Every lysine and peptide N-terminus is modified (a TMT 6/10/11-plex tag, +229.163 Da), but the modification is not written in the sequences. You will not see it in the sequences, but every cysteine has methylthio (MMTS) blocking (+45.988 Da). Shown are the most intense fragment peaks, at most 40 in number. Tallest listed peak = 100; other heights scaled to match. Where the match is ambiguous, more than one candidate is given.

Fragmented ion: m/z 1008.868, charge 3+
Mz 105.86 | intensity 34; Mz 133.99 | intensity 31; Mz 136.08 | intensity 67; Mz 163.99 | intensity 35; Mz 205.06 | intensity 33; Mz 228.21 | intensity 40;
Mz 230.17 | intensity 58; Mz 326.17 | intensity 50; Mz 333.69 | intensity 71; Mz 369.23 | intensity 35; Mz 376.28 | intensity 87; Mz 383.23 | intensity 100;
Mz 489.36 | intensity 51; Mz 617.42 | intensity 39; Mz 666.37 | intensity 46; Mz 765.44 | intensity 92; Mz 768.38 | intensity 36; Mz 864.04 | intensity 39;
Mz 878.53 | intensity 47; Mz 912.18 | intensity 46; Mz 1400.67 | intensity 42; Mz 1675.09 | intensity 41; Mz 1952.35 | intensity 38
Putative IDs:
  HGLEVIYMIEPIDEYCVQQLK - 0.90
Formula: C131[13C]8H220N28[15N]2O38S3; Bond coverage: 7 of 20; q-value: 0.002; Species: Oryctolagus cuniculus; Residues whose order the peaks leave open: H1-E4, Y7-I12, D13-Q18
Assigned peaks:
immonium Y: 136.08
cleaved tag: 230.17
internal-PID: 326.17
b4++: 333.69
y1: 376.28
b5++: 383.23
y2: 489.36
y3: 617.42
b4: 666.37
b5: 765.44
b6: 878.53
y9: 1400.67

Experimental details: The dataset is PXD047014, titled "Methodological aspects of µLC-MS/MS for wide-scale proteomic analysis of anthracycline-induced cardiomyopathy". The biological material was derived from Oryctolagus cuniculus. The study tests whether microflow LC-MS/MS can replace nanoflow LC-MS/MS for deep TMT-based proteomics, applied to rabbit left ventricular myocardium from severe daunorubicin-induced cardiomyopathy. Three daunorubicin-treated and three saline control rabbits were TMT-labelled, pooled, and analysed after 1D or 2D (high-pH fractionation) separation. Sample conditions: strain: New Zealand White; material: left ventricular myocardium; tmt channels: daunorubicin-treated and saline control, 3 animals each. The protease used was trypsin. Precursors were fragmented using HCD; instrument: Q Exactive.